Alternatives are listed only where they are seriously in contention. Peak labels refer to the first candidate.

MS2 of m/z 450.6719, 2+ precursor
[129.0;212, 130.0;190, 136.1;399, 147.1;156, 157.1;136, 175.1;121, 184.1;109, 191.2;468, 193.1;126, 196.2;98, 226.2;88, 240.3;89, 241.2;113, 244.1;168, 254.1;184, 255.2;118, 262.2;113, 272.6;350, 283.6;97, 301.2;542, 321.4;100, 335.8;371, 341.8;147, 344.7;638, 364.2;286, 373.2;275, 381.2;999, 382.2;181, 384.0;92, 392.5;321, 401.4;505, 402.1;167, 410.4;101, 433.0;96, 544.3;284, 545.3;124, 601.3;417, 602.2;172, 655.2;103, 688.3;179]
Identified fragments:
  175.1 y1
  157.1 y1-H2O
  244.1 y2-H3PO4
  381.2 y3-H3PO4
  544.3 y4-H3PO4
  272.6 y4-H3PO4++
  601.3 y5-H3PO4
  301.2 y5-H3PO4++
  688.3 y6-H3PO4
  344.7 y6-H3PO4++
  184.1 b3-H2O
  241.2 b4-H2O
  401.4 prec-H3PO4++
  136.1 imm Y
  382.2 y3-H3PO4 isotope
  545.3 y4-H3PO4 isotope
  602.2 y5-H3PO4 isotope
Sequences that fit: {"GGSGYHS[Phospho]R": "95%"}
Monoisotopic mass: 899.3287 Da
Explained intensity: 58%
From protein: Serine/arginine repetitive matrix protein 2 (Srrm2, Q8BTI8)
Location: 1772-1779
Protein's organism: Mus musculus

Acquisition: This one is from Mus musculus. For these measurements the instrument was Orbitrap Fusion Lumos. The fragment scans are low resolution (about ±0.5 m/z).